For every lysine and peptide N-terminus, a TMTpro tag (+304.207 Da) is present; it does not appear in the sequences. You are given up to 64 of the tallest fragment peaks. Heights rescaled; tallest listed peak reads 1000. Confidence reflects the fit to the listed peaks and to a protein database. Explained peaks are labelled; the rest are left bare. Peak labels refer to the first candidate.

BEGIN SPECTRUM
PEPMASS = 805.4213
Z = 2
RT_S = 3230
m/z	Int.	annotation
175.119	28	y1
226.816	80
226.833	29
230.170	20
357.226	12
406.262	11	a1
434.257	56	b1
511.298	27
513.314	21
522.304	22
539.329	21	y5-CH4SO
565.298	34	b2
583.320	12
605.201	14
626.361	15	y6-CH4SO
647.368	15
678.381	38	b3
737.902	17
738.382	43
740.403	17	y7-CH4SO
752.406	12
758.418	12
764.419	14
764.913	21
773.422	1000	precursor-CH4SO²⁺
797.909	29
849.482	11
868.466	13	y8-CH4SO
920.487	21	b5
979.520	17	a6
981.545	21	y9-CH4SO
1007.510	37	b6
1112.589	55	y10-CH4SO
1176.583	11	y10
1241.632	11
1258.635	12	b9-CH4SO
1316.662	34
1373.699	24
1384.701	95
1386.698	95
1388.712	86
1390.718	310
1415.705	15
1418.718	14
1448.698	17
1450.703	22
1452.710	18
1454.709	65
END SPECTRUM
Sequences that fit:
1. EMLQNSPM[+15.9949]ALR | good
Chemical formula: C61[13C]7H117N17[15N]2O21S2 | Matched intensity: 54% | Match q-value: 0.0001 | Precursor neutral mass: 1608.828 Da | Order not fixed by the main ion series: Q4-N5, P7-L10

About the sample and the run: Proteins were cut into peptides with trypsin. The instrument in this experiment was Orbitrap Fusion Lumos.